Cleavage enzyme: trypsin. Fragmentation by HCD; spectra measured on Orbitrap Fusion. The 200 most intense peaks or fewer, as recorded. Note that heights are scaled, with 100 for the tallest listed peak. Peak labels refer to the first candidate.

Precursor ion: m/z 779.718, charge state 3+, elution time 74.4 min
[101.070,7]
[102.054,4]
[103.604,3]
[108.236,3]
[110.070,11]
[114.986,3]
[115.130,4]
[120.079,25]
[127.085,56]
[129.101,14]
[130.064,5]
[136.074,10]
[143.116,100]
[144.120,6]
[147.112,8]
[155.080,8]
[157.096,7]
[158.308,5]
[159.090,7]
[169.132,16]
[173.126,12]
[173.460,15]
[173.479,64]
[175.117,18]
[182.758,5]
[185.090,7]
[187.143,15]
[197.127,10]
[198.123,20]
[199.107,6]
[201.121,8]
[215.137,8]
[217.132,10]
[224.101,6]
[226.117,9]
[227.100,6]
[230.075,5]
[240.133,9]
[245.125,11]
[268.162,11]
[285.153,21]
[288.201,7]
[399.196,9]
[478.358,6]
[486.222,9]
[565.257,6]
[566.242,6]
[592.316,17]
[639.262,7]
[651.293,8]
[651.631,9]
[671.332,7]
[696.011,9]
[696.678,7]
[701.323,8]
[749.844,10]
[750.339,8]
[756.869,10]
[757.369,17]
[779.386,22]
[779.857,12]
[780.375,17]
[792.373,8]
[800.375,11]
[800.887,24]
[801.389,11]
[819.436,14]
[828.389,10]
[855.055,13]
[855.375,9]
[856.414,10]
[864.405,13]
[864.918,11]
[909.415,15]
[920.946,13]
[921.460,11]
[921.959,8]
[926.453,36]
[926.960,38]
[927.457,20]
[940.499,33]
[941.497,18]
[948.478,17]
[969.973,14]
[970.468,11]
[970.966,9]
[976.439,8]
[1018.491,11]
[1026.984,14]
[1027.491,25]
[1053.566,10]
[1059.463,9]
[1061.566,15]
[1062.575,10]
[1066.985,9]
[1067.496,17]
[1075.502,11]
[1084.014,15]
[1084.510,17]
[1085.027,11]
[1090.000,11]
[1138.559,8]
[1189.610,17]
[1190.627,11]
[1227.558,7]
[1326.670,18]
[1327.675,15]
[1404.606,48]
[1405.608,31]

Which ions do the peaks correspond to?
Q immonium = 101.070 | E immonium = 102.054 | H immonium = 110.070 | F immonium = 120.079 | a1 = 143.116 | a1 13C = 144.120 | W immonium = 159.090 | y1 = 175.117 | b2 = 285.153 | b3 = 399.196 | b4 = 486.222 | b5-H2O = 565.257 | b9-NH3++ = 566.242 | y5 = 592.316 | y12++ = 756.869 | y12++ 13C = 757.369 | y7 = 819.436 | b14-H2O++ = 864.405 | y15++ = 926.453 | y15++ 13C = 926.960 | y15++ 13C2 = 927.457 | y8 = 948.478 | y16++ = 969.973 | y16++ 13C = 970.468 | y16++ 13C2 = 970.966 | y17-NH3++ = 1018.491 | y17++ = 1026.984 | y17++ 13C = 1027.491 | y9 = 1061.566 | y9 13C = 1062.575 | y18-NH3++ = 1075.502 | y18++ = 1084.014 | y18++ 13C = 1084.510 | y10 = 1189.610 | y11 = 1326.670 | y11 13C = 1327.675

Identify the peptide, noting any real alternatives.
(cam)-INNSPQNWHQLENIGNFVR, probability 0.85 or none of these, probability 0.15

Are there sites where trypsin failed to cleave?
The peptide contains none.